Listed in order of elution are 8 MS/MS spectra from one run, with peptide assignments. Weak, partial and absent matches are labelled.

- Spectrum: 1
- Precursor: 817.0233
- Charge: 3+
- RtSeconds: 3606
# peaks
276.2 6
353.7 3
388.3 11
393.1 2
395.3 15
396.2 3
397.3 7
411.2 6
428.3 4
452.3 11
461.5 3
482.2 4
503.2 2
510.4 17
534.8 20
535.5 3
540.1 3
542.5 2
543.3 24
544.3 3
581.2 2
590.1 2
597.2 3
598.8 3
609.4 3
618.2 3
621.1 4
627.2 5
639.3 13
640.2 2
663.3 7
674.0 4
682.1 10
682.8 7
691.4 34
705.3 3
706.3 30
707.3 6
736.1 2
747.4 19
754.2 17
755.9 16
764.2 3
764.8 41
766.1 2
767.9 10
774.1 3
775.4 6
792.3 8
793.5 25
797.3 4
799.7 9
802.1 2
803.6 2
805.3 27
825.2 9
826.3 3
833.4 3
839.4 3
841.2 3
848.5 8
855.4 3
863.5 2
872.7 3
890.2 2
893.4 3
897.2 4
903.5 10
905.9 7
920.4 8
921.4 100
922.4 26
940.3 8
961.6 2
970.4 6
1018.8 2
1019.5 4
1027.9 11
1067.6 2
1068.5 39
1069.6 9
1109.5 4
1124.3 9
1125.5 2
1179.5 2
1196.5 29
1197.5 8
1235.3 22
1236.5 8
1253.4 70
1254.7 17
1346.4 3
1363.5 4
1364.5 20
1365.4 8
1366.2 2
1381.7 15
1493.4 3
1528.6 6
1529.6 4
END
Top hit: (tmt)-VVDYSQFQES(-h2o)DDADEDYGR (prob. 0.40); or (tmt)-VVDYSQFQESDD(-h2o)ADEDYGR (prob. 0.25); or (tmt)-VVDYSQFQESD(-h2o)DADEDYGR (prob. 0.20)
Positional isomers that this scan does not fully resolve.
Labelled peaks for the first candidate:
921.4 b6
1253.4 y11
764.8 y13^2
1068.5 b7
691.4 y12^2
706.3 b4
1196.5 b8
922.4 b6 13C
793.5 b5
543.3 b3
1364.5 y12-NH3
534.8 b7^2
510.4 y4
754.2 y6
1381.7 y12
395.3 y3
639.3 y5
1027.9 b16^2
903.5 b6-H2O
1069.6 b7 13C
825.2 y7
1124.3 y10
848.5 b13^2
940.3 y8
1365.4 y12-NH3 13C
1197.5 b8 13C
905.9 b14^2
663.3 b9^2
775.4 b5-H2O
707.3 b4 13C
1528.6 y13
970.4 b15^2
627.2 y11^2
428.3 b2
1109.5 b17^2
1529.6 y13 13C
544.3 b3 13C
826.3 y7 13C
396.2 y3 13C
640.2 y5 13C

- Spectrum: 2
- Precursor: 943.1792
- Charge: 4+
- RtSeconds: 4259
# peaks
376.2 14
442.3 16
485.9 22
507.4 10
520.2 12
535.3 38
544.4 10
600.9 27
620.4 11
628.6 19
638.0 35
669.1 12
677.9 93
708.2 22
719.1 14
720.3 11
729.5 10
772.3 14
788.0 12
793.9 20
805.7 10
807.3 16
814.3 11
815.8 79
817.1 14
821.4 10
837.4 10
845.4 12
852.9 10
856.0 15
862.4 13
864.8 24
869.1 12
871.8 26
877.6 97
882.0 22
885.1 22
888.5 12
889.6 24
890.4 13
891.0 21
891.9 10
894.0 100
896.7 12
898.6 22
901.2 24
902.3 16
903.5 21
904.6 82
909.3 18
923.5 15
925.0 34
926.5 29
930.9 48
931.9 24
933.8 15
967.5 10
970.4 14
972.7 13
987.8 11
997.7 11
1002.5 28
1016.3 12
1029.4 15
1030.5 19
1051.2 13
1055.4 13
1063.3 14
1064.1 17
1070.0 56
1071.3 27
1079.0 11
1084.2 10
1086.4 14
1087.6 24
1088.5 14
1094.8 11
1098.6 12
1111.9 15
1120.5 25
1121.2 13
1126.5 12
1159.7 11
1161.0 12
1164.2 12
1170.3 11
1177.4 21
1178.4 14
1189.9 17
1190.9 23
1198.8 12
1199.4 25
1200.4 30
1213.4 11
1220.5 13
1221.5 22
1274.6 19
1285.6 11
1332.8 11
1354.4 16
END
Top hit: (tmt)-APVSSTESVIQSNTPT(ph)PPPS(ph)QPLNETAEEESR via the M+1 peak (prob. 0.35); or (tmt)-APVSSTESVIQSNT(ph)PT(ph)PPPSQPLNETAEEESR via the M+1 peak (prob. 0.20); or (tmt)-APVSSTESVIQS(ph)NTPT(ph)PPPSQPLNETAEEESR via the M+1 peak (prob. 0.10); or (tmt)-APVSSTESVIQSNT(ph)PTPPPS(ph)QPLNETAEEESR via the M+1 peak (prob. 0.10)
Positional isomers that this scan does not fully resolve.
Labelled peaks for the first candidate:
815.8 b14^2
1070.0 y18^2
930.9 y16^2
638.0 y11^2
1200.4 b10
1120.5 y19^2
901.2 b7
1177.4 y10 or y20^2
1274.6 y11
1064.1 y9
902.3 b7 13C
772.3 b6
520.2 y4
821.4 y7

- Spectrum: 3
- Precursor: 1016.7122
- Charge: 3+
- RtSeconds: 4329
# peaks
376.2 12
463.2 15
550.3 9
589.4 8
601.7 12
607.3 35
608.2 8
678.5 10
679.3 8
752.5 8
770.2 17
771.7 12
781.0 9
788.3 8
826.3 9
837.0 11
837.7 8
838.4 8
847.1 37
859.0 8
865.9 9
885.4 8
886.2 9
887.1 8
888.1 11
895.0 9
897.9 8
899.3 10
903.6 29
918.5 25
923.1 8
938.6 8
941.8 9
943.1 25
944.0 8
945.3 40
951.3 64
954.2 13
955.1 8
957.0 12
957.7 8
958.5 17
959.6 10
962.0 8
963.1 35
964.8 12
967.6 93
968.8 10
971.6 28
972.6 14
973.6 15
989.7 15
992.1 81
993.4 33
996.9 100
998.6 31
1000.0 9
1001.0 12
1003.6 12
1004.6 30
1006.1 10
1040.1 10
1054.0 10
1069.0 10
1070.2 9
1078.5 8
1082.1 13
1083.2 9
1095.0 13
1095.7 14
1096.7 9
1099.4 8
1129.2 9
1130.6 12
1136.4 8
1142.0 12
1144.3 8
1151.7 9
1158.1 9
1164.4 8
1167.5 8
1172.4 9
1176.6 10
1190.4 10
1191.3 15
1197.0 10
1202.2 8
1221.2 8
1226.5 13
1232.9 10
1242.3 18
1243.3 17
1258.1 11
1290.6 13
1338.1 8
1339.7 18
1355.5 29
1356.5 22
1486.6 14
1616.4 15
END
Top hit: (tmt)-DS(ph)GS(ph)DEDFLMEDDDDSDYGSSK(tmt) via the M+1 peak (prob. 0.99)
PTMs: a TMT 6/10/11-plex tag on the N-terminus, phosphorylation on S2, phosphorylation on S4 and a TMT 6/10/11-plex tag on K22
Labelled peaks:
847.1 y13^2
607.3 y4
903.6 y14^2
1355.5 b9
1356.5 b9 13C
1242.3 b8
1243.3 b8 13C
463.2 y2
1486.6 b10
376.2 y1
601.7 y9^2
865.9 b12^2
550.3 y3
608.2 y4 13C
1144.3 b8-H3PO4
923.1 b13^2
1099.4 y17^2
837.7 y13-H2O^2
885.4 y6

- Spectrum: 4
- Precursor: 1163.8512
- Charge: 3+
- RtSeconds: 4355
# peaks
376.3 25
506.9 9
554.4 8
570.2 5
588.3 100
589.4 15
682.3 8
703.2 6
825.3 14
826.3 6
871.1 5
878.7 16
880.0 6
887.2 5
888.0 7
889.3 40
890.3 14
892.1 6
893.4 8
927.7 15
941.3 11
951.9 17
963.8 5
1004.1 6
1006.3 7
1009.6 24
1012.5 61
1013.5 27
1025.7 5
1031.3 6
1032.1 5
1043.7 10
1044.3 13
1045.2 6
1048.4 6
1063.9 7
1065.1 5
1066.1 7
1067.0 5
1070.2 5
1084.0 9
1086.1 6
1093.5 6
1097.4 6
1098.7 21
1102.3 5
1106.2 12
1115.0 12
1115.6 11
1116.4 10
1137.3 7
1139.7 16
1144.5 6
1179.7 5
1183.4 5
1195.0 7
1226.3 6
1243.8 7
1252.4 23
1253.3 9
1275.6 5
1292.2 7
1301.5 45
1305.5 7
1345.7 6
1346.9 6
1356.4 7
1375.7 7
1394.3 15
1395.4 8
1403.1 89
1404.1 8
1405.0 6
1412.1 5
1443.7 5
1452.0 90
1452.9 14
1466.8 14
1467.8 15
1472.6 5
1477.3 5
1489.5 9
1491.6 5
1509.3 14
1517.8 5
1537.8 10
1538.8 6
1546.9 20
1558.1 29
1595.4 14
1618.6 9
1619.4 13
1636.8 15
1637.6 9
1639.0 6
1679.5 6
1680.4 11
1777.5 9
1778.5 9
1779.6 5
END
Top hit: (tmt)-APGVQMQAIPEDAVHEDS(ph)GDEDGEDPDK(tmt) (prob. 0.99)
PTMs: a TMT 6/10/11-plex tag on the N-terminus, phosphorylation on S18 and a TMT 6/10/11-plex tag on K28 | Precursor mass error: -0.4 ppm | Peptide ends: one end was not made by the enzyme
Labelled peaks:
588.3 y3
1452.0 b25^2
1403.1 b25-H3PO4^2
1012.5 b8 or y16^2
1301.5 b22^2
889.3 y6
1558.1 b27^2
376.3 y1
1009.6 b17^2
1546.9 y26^2
951.9 b16^2
1636.8 b14
927.7 y14^2 or y15-H3PO4^2
1394.3 b24^2
589.4 y3 13C
1595.4 y27^2
890.3 y6 13C
1466.8 b12
941.3 b7
1537.8 b13
1084.0 b18-H2O^2
506.9 b8^2
1489.5 y12-H3PO4
1618.6 y13-H3PO4
1637.6 b14 13C
554.4 b4
682.3 b5
1195.0 b21-H3PO4^2
1305.5 y10
703.2 y4
1538.8 b13 13C
1472.6 y11

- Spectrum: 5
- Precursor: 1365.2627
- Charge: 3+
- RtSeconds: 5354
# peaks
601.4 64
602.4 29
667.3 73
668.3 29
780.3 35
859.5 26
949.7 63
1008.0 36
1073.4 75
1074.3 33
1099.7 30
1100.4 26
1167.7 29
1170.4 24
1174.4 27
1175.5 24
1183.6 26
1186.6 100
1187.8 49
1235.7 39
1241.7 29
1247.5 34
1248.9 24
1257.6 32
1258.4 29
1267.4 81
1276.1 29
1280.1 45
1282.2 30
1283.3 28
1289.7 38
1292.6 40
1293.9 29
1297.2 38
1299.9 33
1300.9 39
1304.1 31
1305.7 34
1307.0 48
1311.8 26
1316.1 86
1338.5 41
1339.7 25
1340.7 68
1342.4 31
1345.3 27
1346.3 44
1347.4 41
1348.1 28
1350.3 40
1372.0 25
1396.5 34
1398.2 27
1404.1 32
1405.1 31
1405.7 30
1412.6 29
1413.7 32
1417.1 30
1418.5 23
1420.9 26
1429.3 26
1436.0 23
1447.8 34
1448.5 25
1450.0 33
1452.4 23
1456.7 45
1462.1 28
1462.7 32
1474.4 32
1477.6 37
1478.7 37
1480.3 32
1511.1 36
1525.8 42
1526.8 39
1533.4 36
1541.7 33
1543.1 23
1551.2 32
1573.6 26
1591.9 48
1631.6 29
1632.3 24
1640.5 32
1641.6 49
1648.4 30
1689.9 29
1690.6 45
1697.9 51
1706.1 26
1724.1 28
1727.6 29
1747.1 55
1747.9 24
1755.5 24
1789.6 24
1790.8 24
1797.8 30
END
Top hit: (tmt)-GAVENEEDLPELSDS(ph)GDEAAWEDEDDADLPHGK(tmt) via the M+1 peak (prob. 0.60); or (tmt)-GAVENEEDLPELS(ph)DSGDEAAWEDEDDADLPHGK(tmt) via the M+1 peak (prob. 0.10)
Positional isomers that this scan does not fully resolve.
Labelled peaks for the first candidate:
1186.6 b9
1073.4 b8
667.3 y4
1525.8 b12
1526.8 b12 13C
1511.1 y25^2
780.3 y5
1074.3 b8 13C
1413.7 b11 13C
1648.4 b28-H2O^2 or y28-H3PO4^2
1405.7 y23^2
1412.6 b11
668.3 y4 13C
1727.6 b14
1100.4 y18^2
1183.6 y19^2
1755.5 y13

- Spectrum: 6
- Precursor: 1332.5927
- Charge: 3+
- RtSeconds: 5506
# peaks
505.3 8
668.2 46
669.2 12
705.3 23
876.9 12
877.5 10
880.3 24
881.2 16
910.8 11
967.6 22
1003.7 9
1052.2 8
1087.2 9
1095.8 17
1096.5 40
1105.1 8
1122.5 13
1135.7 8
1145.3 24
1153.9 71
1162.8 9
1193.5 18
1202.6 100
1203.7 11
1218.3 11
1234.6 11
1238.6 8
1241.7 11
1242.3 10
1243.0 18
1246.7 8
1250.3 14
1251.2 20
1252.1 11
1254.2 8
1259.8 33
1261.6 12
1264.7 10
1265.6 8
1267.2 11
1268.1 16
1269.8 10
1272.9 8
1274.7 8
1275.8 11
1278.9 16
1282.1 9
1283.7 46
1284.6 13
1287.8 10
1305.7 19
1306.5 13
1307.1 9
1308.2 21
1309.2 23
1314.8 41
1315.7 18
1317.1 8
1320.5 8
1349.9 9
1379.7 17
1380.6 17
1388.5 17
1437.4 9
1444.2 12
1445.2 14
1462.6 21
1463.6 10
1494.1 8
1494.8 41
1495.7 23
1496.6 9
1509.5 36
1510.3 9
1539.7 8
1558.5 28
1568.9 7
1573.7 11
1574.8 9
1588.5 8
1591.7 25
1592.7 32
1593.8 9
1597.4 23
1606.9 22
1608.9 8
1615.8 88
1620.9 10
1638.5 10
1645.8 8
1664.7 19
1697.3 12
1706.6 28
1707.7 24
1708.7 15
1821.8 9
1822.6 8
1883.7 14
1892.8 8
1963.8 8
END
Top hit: (tmt)-FQAEPYGLEDDTRS(ph)LAADDEGGPELEPDYGTATR via the M+1 peak (prob. 0.80); or (tmt)-FQAEPYGLEDDT(ph)RSLAADDEGGPELEPDYGTATR via the M+1 peak (prob. 0.15)
Positional isomers that this scan does not fully resolve.
Labelled peaks for the first candidate:
1202.6 b19^2
1153.9 b19-H3PO4^2
668.2 y6
1494.8 b11
1314.8 b22-H2O^2
1509.5 b26-H3PO4^2
1259.8 y24-H3PO4^2
1706.6 y16
1558.5 b26^2
1591.7 y15
880.3 y8
1707.7 y16 13C
1145.3 b18^2
1495.7 b11 13C
705.3 b4
1606.9 b27^2
967.6 b15-H3PO4^2
1462.6 y14
1251.2 y23^2 or y11
1664.7 b28^2
1193.5 b19-H2O^2
1379.7 b10
1388.5 y13-NH3 or b24-H3PO4^2
1380.6 b10 13C
881.2 y8 13C
1122.5 y10 or y21^2
669.2 y6 13C
1234.6 y11-NH3
1267.2 b20^2
1218.3 b20-H3PO4^2
1573.7 y15-H2O
1264.7 b9
1463.6 y14 13C
1574.8 y15-H2O 13C
1821.8 y17
1246.7 b21-H3PO4^2
1892.8 y18
1265.6 b9 13C
1963.8 y19
1494.1 b25^2
1052.2 b16^2
1317.1 y25-H3PO4^2
1645.8 y30^2

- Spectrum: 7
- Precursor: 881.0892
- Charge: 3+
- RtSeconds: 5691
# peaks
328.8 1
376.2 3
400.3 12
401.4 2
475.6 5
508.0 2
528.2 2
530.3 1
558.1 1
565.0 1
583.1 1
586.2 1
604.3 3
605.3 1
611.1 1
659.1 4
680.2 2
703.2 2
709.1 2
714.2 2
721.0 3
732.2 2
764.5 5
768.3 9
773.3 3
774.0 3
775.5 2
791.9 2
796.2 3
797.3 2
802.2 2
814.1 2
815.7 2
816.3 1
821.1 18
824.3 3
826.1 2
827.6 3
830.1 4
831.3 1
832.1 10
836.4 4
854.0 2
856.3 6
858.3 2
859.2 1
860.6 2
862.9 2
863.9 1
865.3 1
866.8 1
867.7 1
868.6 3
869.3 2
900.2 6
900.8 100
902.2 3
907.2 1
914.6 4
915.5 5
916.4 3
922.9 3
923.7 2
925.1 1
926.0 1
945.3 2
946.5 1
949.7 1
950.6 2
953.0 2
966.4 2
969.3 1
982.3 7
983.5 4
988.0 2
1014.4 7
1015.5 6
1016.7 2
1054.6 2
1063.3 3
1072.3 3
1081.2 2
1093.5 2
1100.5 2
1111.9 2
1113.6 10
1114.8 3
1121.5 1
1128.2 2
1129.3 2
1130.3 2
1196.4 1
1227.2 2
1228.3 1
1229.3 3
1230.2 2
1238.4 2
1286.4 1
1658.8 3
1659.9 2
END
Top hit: (tmt)-ENLTDLVVDTDTLGEST(ph)QPQR via the M+1 peak (prob. 0.80); or (tmt)-ENLTDLVVDTDTLGES(ph)TQPQR via the M+1 peak (prob. 0.15)
Positional isomers that this scan does not fully resolve.
Labelled peaks for the first candidate:
821.1 b13-H2O^2
400.3 y3
1113.6 b8
1014.4 b7
982.3 y8
1015.5 b7 13C
915.5 b6
983.5 y8 13C
830.1 b13^2
773.3 b12^2
916.4 b6 13C
1658.8 b13
796.2 y6
922.9 b15^2
1072.3 b18-H3PO4^2
802.2 b5
528.2 y4
401.4 y3 13C
1659.9 b13 13C
797.3 y6 13C

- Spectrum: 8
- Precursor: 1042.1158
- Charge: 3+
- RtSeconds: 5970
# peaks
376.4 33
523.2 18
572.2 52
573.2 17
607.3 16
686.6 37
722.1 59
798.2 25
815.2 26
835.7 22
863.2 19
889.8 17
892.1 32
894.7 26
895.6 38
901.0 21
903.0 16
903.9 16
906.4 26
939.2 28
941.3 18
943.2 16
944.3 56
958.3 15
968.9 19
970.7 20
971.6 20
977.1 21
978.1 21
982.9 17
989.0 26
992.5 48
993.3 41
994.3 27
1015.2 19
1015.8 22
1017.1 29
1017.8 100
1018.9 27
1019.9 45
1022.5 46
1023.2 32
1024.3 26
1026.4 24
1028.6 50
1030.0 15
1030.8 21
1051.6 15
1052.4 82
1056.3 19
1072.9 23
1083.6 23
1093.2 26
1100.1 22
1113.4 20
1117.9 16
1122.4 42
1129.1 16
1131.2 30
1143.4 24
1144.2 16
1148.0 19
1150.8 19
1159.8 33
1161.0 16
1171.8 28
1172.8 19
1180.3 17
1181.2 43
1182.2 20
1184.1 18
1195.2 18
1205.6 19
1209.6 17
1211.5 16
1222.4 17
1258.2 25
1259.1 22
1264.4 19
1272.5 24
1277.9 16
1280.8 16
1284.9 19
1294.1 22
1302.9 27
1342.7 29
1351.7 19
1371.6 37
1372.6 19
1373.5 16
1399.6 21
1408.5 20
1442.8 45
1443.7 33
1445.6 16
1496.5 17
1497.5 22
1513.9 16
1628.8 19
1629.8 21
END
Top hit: (tmt)-LGATPETDEDLAWDSDNDS(ph)SSSVLQY (prob. 0.25); or (tmt)-LGATPETDEDLAWDSDNDSS(ph)SSVLQY (prob. 0.15); or (tmt)-LGATPETDEDLAWDS(ph)DNDSSSSVLQY (prob. 0.15); or (tmt)-LGATPETDEDLAWDSDNDSSS(ph)SVLQY (prob. 0.15)
Positional isomers that this scan does not fully resolve.
Labelled peaks for the first candidate:
572.2 b4
1442.8 b12
1122.4 b19-H3PO4^2
1371.6 b11
1443.7 b12 13C
815.2 b13^2
798.2 b6
1143.4 b9
1629.8 b13 13C
1372.6 b11 13C
1628.8 b13
1351.7 b23^2
1496.5 y13
573.2 b4 13C
1209.6 b21-H3PO4^2
1144.2 b9 13C

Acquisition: The sample comes from Homo sapiens. Sample conditions: strain: HEK293T; material: cells; extract: phosphopeptide enrichment (Fe-NTA); fraction: 3. Protease for the digest: trypsin. Which instrument and fragmentation? Orbitrap Fusion Lumos and CID. Fragment masses are of low resolution, good to about 0.5 m/z.